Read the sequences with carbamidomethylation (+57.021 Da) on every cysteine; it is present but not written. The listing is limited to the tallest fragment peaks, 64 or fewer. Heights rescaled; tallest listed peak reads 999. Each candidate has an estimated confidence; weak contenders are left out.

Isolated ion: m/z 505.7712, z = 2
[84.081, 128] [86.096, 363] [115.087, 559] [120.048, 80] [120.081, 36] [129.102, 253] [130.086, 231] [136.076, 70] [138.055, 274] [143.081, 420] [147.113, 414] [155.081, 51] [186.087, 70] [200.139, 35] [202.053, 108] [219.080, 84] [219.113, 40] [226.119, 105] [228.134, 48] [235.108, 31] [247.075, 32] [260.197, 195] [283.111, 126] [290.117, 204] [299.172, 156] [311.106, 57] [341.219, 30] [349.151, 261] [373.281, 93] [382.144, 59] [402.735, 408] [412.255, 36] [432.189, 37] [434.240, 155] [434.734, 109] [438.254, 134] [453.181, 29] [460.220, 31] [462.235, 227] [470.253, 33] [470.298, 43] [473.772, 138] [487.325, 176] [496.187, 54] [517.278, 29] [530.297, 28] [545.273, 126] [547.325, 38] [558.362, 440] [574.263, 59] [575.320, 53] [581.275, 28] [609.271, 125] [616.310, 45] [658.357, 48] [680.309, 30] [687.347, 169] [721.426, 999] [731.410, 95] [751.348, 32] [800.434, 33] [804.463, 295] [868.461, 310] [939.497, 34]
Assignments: y6 (721.426), a2 (115.087), y5 (558.362), b2 (143.081), y1 (147.113), y7-CH4SO(2+) (402.735), L/I immonium (86.096), y7 (868.461), y7-CH4SO (804.463), internal-YAN (349.151), y1-H2O (129.102), y1-NH3 (130.086), internal-YANL (462.235), b3 (290.117), y2 (260.197), y4 (487.325), b7-CH4SO (687.347), internal-ANL (299.172), prec-CH4SO(2+) (473.772), y8-CH4SO(2+) (438.254), K-NH3 immonium (84.081), internal-M[+15.9949]Y-CO (283.111), y7(2+) (434.734), b3-CH4SO (226.119), y3 (373.281), internal-AM[+15.9949] (219.080), Y immonium (136.076), internal-AN (186.087), internal-AM[+15.9949]Y (382.144), b6-CH4SO (574.263), internal-M[+15.9949]Y (311.106), internal-M[+15.9949]YAN (496.187), internal-NL (228.134), y4-NH3 (470.298), internal-ANLI (412.255), internal-NL-CO (200.139), y8 (939.497), y8(2+) (470.253), b8-CH4SO (800.434), b7 (751.348), b5-CH4SO (460.220), internal-YA (235.108), internal-NLI (341.219), b4 (453.181)
Hits:
1) AAM[+15.9949]YANLIK, high, 99%
Modified residues: oxidation on M3; Chemical formula: C45H75N11O13S; Calculated monoisotopic mass: 1009.5267 Da; Precursor error: +1.2 ppm; Neutral mass: 1009.528 Da

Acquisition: Species: Borreliella burgdorferi. Sample details: run type: fraction series; strain: B31-5A4; extract: total proteome, high pH reversed-phase fractionation; fraction: fraction 11.